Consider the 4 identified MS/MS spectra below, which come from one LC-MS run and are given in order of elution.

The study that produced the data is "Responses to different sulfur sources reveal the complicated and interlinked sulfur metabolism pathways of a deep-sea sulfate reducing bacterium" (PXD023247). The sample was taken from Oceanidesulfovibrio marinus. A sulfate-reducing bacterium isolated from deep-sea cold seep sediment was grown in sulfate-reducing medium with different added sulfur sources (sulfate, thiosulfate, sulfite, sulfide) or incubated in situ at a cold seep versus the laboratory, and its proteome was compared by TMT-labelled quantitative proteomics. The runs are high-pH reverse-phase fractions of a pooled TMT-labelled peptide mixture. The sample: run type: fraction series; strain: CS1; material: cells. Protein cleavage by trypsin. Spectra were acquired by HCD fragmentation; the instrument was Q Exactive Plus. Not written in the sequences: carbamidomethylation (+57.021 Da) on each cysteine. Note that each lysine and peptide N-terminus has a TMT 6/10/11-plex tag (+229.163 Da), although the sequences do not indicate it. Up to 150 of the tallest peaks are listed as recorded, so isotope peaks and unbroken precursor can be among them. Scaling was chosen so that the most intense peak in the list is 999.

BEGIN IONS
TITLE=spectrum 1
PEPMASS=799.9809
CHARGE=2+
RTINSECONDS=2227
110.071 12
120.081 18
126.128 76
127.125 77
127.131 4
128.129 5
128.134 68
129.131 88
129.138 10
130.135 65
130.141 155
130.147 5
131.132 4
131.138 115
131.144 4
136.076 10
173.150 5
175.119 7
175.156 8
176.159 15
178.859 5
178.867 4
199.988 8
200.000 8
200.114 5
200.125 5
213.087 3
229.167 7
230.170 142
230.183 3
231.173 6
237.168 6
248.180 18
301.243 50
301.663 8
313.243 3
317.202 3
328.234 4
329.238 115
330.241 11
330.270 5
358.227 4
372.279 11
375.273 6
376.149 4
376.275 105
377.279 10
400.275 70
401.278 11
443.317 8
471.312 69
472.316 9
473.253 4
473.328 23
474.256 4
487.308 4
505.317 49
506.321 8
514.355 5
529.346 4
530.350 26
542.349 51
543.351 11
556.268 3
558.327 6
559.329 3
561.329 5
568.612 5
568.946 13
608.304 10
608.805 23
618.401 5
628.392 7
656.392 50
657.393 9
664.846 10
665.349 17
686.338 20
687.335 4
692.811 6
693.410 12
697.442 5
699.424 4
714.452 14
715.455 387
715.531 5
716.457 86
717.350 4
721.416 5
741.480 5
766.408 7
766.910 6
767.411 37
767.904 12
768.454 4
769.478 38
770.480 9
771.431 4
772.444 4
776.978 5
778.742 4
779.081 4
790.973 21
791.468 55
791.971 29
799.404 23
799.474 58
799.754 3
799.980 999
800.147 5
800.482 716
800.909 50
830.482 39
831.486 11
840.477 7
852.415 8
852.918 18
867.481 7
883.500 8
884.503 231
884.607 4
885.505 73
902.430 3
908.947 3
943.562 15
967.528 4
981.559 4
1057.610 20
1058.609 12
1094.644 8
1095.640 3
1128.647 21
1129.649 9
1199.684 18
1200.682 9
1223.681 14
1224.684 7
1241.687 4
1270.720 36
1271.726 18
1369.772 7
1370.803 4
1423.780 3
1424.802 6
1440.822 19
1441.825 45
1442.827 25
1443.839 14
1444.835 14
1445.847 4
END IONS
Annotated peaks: 126.128 (reporter), 127.125 (reporter), 127.131 (reporter), 128.129 (reporter), 128.134 (reporter), 129.131 (reporter), 129.138 (reporter), 130.135 (reporter), 130.141 (reporter), 130.147 (reporter), 131.132 (reporter), 131.138 (reporter), 131.144 (reporter), 213.087 (DP internal), 230.170 (cleaved tag), 231.173 (cleaved tag 13C), 301.243 (a1), 329.238 (b1), 330.241 (b1 13C), 372.279 (a2), 376.275 (y1), 377.279 (y1 13C), 400.275 (b2), 401.278 (b2 13C), 443.317 (a3), 471.312 (b3), 472.316 (b3 13C), 487.308 (y2-H2O), 505.317 (y2), 506.321 (y2 13C), 514.355 (a4), 542.349 (b4), 543.351 (b4 13C), 618.401 (y3), 656.392 (b5), 657.393 (b5 13C), 697.442 (y4-H2O), 715.455 (y4), 716.457 (y4 13C), 741.480 (a6), 769.478 (b6), 770.480 (b6 13C), 790.973 (p-H2O²⁺), 791.468 (p-NH3²⁺), 791.971 (p-NH3²⁺ 13C), 799.980 (p²⁺), 800.482 (p²⁺ 13C), 830.482 (y5), 831.486 (y5 13C), 867.481 (b7-NH3), 884.503 (b7), 885.505 (b7 13C), 943.562 (y6), 981.559 (b8), 1057.610 (y7), 1058.609 (y7 13C), 1094.644 (b9), 1095.640 (b9 13C), 1128.647 (y8), 1129.649 (y8 13C), 1199.684 (y9), 1200.682 (y9 13C), 1223.681 (b10), 1224.684 (b10 13C), 1270.720 (y10), 1271.726 (y10 13C)
Matches:
1. VAAANLDPIEK [99%]
Protein's organism: Oceanidesulfovibrio marinus

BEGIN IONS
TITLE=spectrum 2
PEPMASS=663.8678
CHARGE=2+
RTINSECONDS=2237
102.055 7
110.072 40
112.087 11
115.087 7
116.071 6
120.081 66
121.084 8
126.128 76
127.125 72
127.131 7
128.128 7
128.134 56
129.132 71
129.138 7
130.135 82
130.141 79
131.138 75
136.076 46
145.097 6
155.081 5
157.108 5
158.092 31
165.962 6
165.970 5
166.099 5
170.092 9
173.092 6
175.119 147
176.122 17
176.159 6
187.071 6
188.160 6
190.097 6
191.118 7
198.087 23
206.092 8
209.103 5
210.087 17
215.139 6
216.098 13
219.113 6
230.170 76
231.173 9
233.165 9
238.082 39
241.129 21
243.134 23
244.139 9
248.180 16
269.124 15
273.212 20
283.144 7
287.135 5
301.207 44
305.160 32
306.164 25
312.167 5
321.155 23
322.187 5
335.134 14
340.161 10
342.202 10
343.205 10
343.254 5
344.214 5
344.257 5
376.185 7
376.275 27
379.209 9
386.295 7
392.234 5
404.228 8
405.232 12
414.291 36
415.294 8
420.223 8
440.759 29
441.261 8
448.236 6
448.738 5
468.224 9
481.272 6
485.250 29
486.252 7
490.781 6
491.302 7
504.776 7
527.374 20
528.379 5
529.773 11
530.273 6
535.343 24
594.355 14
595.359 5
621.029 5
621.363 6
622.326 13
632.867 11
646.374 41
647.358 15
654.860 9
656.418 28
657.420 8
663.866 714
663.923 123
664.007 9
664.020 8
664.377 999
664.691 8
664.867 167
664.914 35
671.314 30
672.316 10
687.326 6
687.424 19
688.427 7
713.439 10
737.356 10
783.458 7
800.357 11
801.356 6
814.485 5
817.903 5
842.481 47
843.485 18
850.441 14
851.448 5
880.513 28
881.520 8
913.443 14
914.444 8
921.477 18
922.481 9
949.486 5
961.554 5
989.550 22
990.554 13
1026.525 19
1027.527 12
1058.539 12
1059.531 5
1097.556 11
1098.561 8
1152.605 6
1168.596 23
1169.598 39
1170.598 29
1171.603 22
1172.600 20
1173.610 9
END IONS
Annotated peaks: 102.055 (imm(E)), 112.087 (imm(R-NH3)), 120.081 (imm(F)), 121.084 (imm(F) 13C), 126.128 (reporter), 127.125 (reporter), 127.131 (reporter), 128.128 (reporter), 128.134 (reporter), 129.132 (reporter), 129.138 (reporter), 130.135 (reporter), 130.141 (reporter), 131.138 (reporter), 136.076 (imm(Y)), 157.108 (y1-H2O), 158.092 (y1-NH3), 175.119 (y1), 176.122 (y1 13C), 187.071 (EG internal), 215.139 (IE-CO internal), 230.170 (cleaved tag), 231.173 (cleaved tag 13C), 243.134 (IE internal), 244.139 (IE internal 13C), 273.212 (a1), 301.207 (b1), 321.155 (y2-NH3), 386.295 (a2), 414.291 (b2), 415.294 (b2 13C), 468.224 (y3-NH3), 485.250 (y3), 486.252 (y3 13C), 527.374 (b3), 528.379 (b3 13C), 654.860 (p-H2O²⁺), 656.418 (b4), 657.420 (b4 13C), 663.866 (p²⁺), 671.314 (y5), 672.316 (y5 13C), 713.439 (b5), 800.357 (y6), 801.356 (y6 13C), 814.485 (a6), 842.481 (b6), 843.485 (b6 13C), 913.443 (y7), 914.444 (y7 13C), 961.554 (a7), 989.550 (b7), 990.554 (b7 13C), 1026.525 (y8), 1027.527 (y8 13C), 1152.605 (b8)
Matches:
1. ALIEGEFYR [99%]
Protein's organism: Oceanidesulfovibrio marinus

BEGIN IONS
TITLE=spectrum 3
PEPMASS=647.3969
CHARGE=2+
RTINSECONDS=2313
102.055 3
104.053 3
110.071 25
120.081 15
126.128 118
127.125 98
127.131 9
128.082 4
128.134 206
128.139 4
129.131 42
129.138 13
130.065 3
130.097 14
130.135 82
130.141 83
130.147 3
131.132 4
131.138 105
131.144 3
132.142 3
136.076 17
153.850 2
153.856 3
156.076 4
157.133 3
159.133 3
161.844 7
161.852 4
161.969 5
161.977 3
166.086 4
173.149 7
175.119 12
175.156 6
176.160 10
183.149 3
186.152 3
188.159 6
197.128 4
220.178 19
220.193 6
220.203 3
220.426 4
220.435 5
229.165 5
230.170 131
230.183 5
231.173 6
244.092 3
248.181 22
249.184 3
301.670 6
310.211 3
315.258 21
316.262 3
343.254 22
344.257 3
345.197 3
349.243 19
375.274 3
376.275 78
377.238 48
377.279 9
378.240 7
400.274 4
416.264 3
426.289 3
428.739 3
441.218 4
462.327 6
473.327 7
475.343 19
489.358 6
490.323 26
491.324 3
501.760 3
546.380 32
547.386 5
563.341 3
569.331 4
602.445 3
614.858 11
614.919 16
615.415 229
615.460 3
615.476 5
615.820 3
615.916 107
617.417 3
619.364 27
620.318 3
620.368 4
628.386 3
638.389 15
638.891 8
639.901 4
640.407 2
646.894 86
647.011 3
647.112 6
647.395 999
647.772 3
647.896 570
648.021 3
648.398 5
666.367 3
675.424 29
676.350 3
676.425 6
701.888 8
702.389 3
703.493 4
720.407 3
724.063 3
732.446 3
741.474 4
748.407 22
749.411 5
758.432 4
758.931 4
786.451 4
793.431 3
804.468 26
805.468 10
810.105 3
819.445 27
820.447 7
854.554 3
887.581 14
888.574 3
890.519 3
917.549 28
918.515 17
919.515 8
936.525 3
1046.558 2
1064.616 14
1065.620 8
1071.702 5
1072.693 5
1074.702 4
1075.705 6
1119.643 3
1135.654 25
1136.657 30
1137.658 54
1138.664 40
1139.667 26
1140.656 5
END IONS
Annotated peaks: 102.055 (imm(E)), 120.081 (imm(F)), 126.128 (reporter), 127.125 (reporter), 127.131 (reporter), 128.134 (reporter), 128.139 (reporter), 129.131 (reporter), 129.138 (reporter), 130.135 (reporter), 130.141 (reporter), 130.147 (reporter), 131.132 (reporter), 131.138 (reporter), 131.144 (reporter), 132.142 (reporter 13C), 230.170 (cleaved tag), 231.173 (cleaved tag 13C), 349.243 (a1), 376.275 (y1), 377.238 (b1), 377.279 (y1 13C), 378.240 (b1 13C), 462.327 (a2), 475.343 (y2), 490.323 (b2), 491.324 (b2 13C), 546.380 (y3), 547.386 (y3 13C), 619.364 (b3), 620.368 (b3 13C), 638.389 (p-H2O²⁺), 638.891 (p-H2O²⁺ 13C), 647.395 (p²⁺), 647.896 (p²⁺ 13C), 648.398 (p²⁺ 13C2), 675.424 (y4), 676.425 (y4 13C), 720.407 (a4), 748.407 (b4), 749.411 (b4 13C), 786.451 (y5-H2O), 804.468 (y5), 805.468 (y5 13C), 819.445 (b5), 820.447 (b5 13C), 890.519 (a6), 917.549 (y6), 918.515 (b6), 919.515 (b6 13C)
Matches:
1. FLEEAVK [99%]

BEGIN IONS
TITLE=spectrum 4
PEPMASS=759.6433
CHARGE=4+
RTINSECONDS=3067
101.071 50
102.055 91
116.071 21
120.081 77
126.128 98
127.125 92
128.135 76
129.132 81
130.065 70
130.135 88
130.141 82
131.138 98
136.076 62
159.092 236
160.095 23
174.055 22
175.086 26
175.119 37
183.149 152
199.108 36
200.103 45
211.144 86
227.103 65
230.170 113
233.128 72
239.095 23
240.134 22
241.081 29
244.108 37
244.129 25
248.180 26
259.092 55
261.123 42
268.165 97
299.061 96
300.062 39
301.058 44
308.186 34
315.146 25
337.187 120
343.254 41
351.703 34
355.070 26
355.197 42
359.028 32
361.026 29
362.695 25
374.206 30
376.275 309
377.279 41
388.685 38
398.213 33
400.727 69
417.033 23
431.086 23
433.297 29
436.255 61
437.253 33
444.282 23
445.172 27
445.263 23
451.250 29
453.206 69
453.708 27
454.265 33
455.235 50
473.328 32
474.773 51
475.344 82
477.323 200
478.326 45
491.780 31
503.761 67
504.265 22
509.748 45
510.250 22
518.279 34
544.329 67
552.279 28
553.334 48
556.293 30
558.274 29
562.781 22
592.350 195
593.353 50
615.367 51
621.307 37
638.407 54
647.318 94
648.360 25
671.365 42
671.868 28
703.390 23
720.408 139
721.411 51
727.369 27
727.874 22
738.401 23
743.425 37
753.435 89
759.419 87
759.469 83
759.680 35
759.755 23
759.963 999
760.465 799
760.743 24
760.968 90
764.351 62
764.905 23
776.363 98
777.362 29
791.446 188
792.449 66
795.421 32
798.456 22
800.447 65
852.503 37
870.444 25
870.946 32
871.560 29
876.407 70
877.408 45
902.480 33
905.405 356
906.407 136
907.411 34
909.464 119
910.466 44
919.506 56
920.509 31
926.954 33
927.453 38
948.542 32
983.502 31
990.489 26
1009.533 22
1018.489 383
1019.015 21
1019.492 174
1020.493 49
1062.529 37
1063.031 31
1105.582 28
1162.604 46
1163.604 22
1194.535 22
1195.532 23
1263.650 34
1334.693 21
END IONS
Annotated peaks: 101.071 (imm(Q)), 102.055 (imm(E)), 126.128 (reporter), 127.125 (reporter), 128.135 (reporter), 129.132 (reporter), 130.135 (reporter), 130.141 (reporter), 131.138 (reporter), 159.092 (imm(W)), 160.095 (imm(W) 13C), 230.170 (cleaved tag), 244.129 (GSV internal), 268.165 (PIG internal), 351.703 (y4-H2O²⁺), 355.197 (PIGS internal), 376.275 (y1), 377.279 (y1 13C), 451.250 (y6-H2O²⁺), 454.265 (PIGSV internal), 477.323 (y2), 478.326 (y2 13C), 518.279 (b4), 553.334 (PIGSVV internal), 592.350 (y3), 593.353 (y3 13C), 647.318 (b5), 720.408 (y4), 721.411 (y4 13C), 776.363 (b6), 777.362 (b6 13C), 791.446 (y5), 792.449 (y5 13C), 877.408 (a7), 902.480 (y6-NH3), 905.405 (b7), 906.407 (b7 13C), 907.411 (b7 13C2), 919.506 (y6), 920.509 (y6 13C), 990.489 (a8), 1009.533 (y17²⁺), 1018.489 (b8), 1019.492 (b8 13C), 1020.493 (b8 13C2), 1105.582 (y7), 1162.604 (y8), 1163.604 (y8 13C), 1263.650 (y9), 1334.693 (y10)
Matches:
1. SSGGEEELPIGSVVMATGWQAQDTK [99%]